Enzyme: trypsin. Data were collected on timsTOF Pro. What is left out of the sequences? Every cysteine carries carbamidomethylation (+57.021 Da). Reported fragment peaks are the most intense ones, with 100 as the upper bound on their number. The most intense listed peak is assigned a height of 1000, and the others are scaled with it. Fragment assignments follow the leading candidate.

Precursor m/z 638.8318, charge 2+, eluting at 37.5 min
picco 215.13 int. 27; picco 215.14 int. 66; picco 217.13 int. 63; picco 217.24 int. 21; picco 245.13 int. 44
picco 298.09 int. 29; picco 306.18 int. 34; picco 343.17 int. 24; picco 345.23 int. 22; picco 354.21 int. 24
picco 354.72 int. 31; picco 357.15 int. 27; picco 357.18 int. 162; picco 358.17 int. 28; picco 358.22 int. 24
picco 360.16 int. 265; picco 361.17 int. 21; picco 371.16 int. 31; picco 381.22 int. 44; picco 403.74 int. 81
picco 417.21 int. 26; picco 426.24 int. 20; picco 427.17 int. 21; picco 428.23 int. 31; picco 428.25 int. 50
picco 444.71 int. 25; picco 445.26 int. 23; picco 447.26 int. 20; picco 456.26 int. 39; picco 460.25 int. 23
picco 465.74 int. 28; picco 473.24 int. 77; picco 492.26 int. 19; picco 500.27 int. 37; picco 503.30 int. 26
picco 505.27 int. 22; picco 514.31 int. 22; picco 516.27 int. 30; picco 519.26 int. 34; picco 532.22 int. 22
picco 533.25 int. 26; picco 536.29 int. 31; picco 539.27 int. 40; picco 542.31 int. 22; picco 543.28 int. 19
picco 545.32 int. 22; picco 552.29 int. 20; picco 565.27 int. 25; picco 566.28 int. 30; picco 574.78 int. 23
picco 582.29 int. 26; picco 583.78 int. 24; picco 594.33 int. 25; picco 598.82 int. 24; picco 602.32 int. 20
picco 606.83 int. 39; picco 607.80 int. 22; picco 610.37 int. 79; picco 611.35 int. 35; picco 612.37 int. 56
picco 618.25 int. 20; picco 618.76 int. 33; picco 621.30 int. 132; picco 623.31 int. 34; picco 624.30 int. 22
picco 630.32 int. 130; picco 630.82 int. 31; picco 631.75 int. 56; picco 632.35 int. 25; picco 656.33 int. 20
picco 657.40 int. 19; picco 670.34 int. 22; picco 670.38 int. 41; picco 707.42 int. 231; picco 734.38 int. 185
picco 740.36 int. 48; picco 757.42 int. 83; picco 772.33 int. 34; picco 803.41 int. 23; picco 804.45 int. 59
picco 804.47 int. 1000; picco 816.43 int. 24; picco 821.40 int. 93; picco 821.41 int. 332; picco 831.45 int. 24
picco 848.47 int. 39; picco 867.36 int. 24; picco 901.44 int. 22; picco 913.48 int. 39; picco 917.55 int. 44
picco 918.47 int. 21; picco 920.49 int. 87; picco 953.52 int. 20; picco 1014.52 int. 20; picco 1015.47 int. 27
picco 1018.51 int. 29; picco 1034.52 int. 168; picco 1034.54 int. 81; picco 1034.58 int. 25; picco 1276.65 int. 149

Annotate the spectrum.
345.23 → y3+ +LGR
492.26 → y4+ +M[+15.9949]
621.30 → y5+ +E
734.38 → y6+ +L
821.41 → y7+ +S
920.49 → y8+ +V
1034.52 → y9+ +N
582.29 → y10++ +E
357.18 → b3+ +LEN
543.28 → b5+ +VS
670.38 → y6-CH4SO+
757.42 → y7-CH4SO+
803.41 → y7-H2O+
215.14 → a2+
606.83 → parent-CH4SO++
630.32 → parent-NH3++
1276.65 → parent+

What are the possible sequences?
LENVSLEM[+15.9949]LGR - near certain, 99%

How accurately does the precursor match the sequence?
Calc. m/z 638.8319, error -0.2 ppm.